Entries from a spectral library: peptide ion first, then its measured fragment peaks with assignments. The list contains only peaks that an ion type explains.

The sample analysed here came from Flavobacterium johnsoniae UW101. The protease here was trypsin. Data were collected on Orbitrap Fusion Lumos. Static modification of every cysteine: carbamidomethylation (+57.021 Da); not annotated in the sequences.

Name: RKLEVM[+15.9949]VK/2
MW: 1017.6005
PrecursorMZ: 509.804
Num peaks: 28
129.101 14 y1-H2O
130.085 7 y1-NH3
147.112 17 y1
228.169 2 y2-H2O
246.180 10 y2
313.702 2 b5++
329.217 3 y3-CH4SO
387.219 5 b6++
393.214 2 y3
428.284 3 y4-CH4SO
436.753 2 b7++
477.806 100 parent-CH4SO++
492.283 3 y4
499.332 2 a4
500.799 4 parent-H2O++
501.294 6 parent-NH3++
527.327 11 b4
598.400 9 a5
626.395 10 b5
709.431 15 b6-CH4SO
734.407 1 y6
756.406 1 b6-NH3
773.429 13 b6
798.504 2 y7-CH4SO
808.499 11 b7-CH4SO
844.502 10 a7
862.501 2 y7
872.496 6 b7
Confidence in the match: secure, 99%

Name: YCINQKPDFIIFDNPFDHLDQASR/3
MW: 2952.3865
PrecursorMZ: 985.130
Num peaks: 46
175.118 10 y1
213.086 23 PD internal
228.133 8 IN internal
243.108 15 NQ internal
246.126 9 CI-CO internal
263.101 7 DF internal
274.120 6 CI internal
296.105 13 a2
324.100 71 b2
333.187 10 y3
356.190 7 INQ internal
360.153 61 PDF internal
376.185 7 DFI internal
377.144 7 FDN internal
388.162 7 CIN internal
413.710 11 y7++
437.183 12 b3
443.233 8 y4-H2O
461.244 66 y4
473.237 30 PDFI internal
488.247 8 KPDF internal
551.226 10 b4
576.270 37 y5
584.279 6 y10-H2O++
586.321 12 PDFII internal
593.283 27 y10++
650.305 11 y11++
679.283 13 b5
689.354 27 y6
808.394 8 y7-H2O
809.386 7 y7-NH3
826.411 100 y7
924.415 8 y8-NH3
941.437 40 y8
1074.008 8 y18++
1088.504 20 y9
1166.521 14 b9
1168.535 12 y10-NH3
1185.555 80 y10
1279.604 8 b10
1282.573 10 y11-NH3
1299.596 38 y11
1414.623 26 y12
1544.667 8 y13-NH3
1561.687 33 y13
1674.769 14 y14
Confidence in the match: secure, 99%

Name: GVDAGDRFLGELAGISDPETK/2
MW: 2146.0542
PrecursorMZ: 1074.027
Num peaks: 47
199.107 6 PE-CO internal
213.086 2 DP internal
227.102 16 PE internal
230.149 11 y2-H2O
248.159 50 y2
272.123 3 b3
300.154 3 LGE internal
310.138 4 PET-H2O internal
328.149 17 PET internal
342.128 2 DPE internal
359.191 8 y3-H2O
377.201 4 y3
429.160 2 SDPE internal
456.243 12 y4-H2O
474.254 100 y4
589.280 4 y5
671.308 6 b7
676.312 9 y6
789.394 2 y7
790.382 2 a8
816.928 2 y15++
818.378 2 b8
846.413 9 y8
903.463 5 a9
917.452 4 y9
931.460 6 b9
938.471 5 y18++
988.479 3 b10
1030.531 5 y10
1065.022 2 parent-H2O++
1089.527 4 a11
1117.521 21 b11
1202.603 5 a12
1216.599 3 y12
1230.603 9 b12
1273.645 8 a13
1301.640 11 b13
1358.661 20 b14
1443.749 20 a15
1471.744 9 b15
1530.780 4 a16
1540.764 2 b16-H2O
1558.774 5 b16
1655.791 5 b17-H2O
1673.801 72 b17
1871.897 3 a19
1899.893 4 b19
Confidence in the match: secure, 99%

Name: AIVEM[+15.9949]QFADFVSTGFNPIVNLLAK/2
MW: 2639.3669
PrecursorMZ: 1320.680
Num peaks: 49
157.132 24 a2
183.148 17 PI-CO internal
185.127 27 b2
200.138 9 y2-H2O
211.143 13 PI internal
218.149 29 y2
228.133 14 NL internal
229.117 13 VE internal
259.073 30 EM[+15.9949]-H2O internal
276.100 51 M[+15.9949]Q internal
277.084 15 EM[+15.9949] internal
284.196 20 b3
310.211 18 PIV internal
325.186 14 NPI internal
327.201 19 IVN internal
331.232 26 y3
334.138 13 FAD internal
341.217 16 NLL internal
376.151 34 VEM[+15.9949] internal
387.131 40 EM[+15.9949]Q-H2O internal
393.177 11 STGF internal
405.142 25 EM[+15.9949]Q internal
413.237 25 b4
423.167 23 M[+15.9949]QF internal
424.253 38 NPIV internal
444.316 24 y4
462.197 11 QFAD internal
504.210 18 VEM[+15.9949]Q internal
537.336 34 PIVNL internal
552.208 9 EM[+15.9949]QF internal
558.358 67 y5
560.271 15 b5
624.332 11 b6-CH4SO
650.419 12 PIVNLL internal
657.427 46 y6
688.331 14 b6
771.398 18 b7-CH4SO
835.396 16 b7
867.561 100 y8
981.602 29 y9
1021.459 17 b9
1168.526 11 b10
1185.688 32 y11
1286.736 17 y12
1373.769 70 y13
1472.836 25 y14
1619.904 12 y15
1734.924 13 y16
1805.978 9 y17
Confidence in the match: secure, 99%

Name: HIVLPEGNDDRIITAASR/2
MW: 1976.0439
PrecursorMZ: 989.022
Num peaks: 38
175.118 21 y1
213.158 5 IV internal
223.154 100 a2
251.149 80 b2
332.206 64 b3-H2O
350.217 70 b3
404.223 5 y4
435.305 8 a4
463.300 36 b4
501.785 8 y9++
505.270 8 y5
513.192 6 PEGND internal
618.353 9 y6
644.831 21 y12++
689.394 5 b6
731.437 22 y7
749.367 6 y14-NH3++
757.878 23 y14++
814.419 13 y15++
863.952 18 y16++
870.511 14 y8-NH3
887.536 29 y8
920.494 10 y17++
975.483 10 b9
980.019 31 parent-H2O++
980.515 51 parent-NH3++
984.551 7 y9-H2O
985.539 15 y9-NH3
1002.563 21 y9
1090.510 10 b10
1100.563 6 y10-NH3
1271.626 10 y12-NH3
1288.649 7 y12
1496.733 10 y14-H2O
1497.719 53 y14-NH3
1514.743 15 y14
1610.803 17 y15-NH3
1709.869 20 y16-NH3
Confidence in the match: secure, 99%